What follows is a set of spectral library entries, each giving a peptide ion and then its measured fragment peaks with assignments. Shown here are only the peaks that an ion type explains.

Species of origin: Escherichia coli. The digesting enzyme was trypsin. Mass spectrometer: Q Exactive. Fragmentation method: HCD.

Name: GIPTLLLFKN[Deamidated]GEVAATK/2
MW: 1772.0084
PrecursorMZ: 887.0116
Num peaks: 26
129.102 100 y1-H2O+
130.086 37 y1-NH3+
143.118 71 a2+
147.113 49 y1+
171.113 31 b2+
248.160 36 y2+
294.181 58 internal-IPT-H2O
312.191 53 internal-IPT
319.198 28 y3+
351.204 15 b4-H2O+
369.214 18 b4+
390.236 30 y4+
425.276 46 internal-IPTL
464.290 25 b5-H2O+
482.297 24 b5+
489.303 17 y5+
538.363 19 internal-PTLLL
567.387 16 a6+
595.385 25 b6+
675.368 45 y7+
790.394 72 y8+
801.958 47 y15++
918.488 38 y9+
1065.558 56 y10+
1178.635 35 y11+
1291.727 17 y12+
Probability: 99%